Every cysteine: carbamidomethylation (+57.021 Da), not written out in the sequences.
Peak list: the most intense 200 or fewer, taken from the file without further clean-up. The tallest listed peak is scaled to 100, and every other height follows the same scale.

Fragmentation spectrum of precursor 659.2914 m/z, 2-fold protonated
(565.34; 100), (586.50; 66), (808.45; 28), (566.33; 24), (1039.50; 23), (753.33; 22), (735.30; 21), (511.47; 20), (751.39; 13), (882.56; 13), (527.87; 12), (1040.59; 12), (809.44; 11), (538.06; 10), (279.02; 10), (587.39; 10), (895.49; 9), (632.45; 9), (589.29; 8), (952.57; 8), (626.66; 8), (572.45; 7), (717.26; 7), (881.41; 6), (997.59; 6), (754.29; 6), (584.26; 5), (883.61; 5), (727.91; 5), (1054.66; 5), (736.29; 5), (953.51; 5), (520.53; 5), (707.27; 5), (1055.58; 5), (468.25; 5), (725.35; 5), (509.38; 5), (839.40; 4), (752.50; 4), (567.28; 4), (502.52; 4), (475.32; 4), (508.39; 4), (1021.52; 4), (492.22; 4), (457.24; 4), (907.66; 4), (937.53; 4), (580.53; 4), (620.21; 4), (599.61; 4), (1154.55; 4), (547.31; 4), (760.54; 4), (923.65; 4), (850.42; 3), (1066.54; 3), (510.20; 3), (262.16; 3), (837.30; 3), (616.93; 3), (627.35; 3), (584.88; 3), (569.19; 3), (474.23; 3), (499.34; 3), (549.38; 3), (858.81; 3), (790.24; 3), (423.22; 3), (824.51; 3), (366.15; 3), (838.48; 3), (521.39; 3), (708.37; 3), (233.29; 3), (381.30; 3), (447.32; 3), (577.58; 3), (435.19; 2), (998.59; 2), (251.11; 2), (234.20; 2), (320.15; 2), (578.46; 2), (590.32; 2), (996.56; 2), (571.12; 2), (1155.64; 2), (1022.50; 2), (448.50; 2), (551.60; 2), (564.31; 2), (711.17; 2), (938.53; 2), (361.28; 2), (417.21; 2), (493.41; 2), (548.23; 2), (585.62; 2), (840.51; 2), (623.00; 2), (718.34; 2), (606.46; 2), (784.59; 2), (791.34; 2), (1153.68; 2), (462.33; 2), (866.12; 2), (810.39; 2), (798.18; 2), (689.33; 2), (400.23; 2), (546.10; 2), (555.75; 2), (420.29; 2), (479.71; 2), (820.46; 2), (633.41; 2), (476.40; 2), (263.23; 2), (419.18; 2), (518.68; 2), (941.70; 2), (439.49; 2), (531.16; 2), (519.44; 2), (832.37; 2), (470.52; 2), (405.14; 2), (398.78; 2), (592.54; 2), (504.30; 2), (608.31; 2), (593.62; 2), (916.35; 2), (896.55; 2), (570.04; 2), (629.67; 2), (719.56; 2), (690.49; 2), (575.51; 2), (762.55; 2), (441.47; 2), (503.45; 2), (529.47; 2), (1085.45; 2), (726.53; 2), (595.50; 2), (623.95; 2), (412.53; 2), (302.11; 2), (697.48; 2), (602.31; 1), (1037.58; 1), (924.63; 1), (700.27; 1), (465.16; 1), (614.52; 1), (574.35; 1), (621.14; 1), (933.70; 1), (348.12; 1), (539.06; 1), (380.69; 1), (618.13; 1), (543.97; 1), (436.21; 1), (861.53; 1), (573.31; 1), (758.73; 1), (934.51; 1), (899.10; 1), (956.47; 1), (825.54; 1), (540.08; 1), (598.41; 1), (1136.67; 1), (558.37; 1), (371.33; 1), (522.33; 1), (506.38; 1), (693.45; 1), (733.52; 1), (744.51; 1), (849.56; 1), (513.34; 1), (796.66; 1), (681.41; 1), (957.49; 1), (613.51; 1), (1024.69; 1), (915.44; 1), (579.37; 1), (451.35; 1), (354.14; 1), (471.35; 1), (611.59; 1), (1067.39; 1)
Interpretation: YDSGSGWPSFSK
Confidence: confident
Mass error: +0.7 ppm; Backbone bonds with an ion: 10 of 11; Protein match: peptide-methionine (R)-S-oxide reductase (pmsR, Q600B0); Location: 56-67; Protein's organism: Mesomycoplasma hyopneumoniae; Residues whose order the peaks leave open: S11-K12
Fragment annotation:
y5	565.34
y7	808.45
y5 isotope	566.33
y10	1039.50
b7	753.33
b7-H2O	735.30
y10-H2O++	511.47
y6	751.39
y10 isotope	1040.59
y7 isotope	809.44
b2	279.02
y8	895.49
y9	952.57
b7 isotope	754.29
b7-H2O isotope	736.29
y9 isotope	953.51
y4	468.25
y6 isotope	752.50
y10-H2O	1021.52
b5-H2O	492.22
y11	1154.55
y5-H2O	547.31
b8	850.42
b10-H2O	1066.54
b4	423.22
b3	366.15
y3	381.30
a2	251.11
y2	234.20
y11 isotope	1155.64
y8 isotope	896.55
b10-H2O isotope	1067.39

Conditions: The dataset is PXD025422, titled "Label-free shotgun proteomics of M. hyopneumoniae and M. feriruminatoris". Species listed for the study: Mesomycoplasma hyopneumoniae 232 and Mycoplasma feriruminatoris. Washed cell pellets lysed in urea or SDS (FASP) buffer, reduced, alkylated, digested with Lys-C then trypsin, C18 desalted; nanoLC C18 120 min gradient on LTQ-Orbitrap Velos Pro, positive DDA top-20 CID. Sample conditions: strain: 232; material: cells; medium: Hayflick medium without glucose with 0.5% sodium pyruvate; time: 48 h growth. The proteins underwent trypsin digestion. Fragmentation by CID; spectra measured on LTQ Orbitrap Velos. The fragment scans are low resolution (about ±0.5 m/z).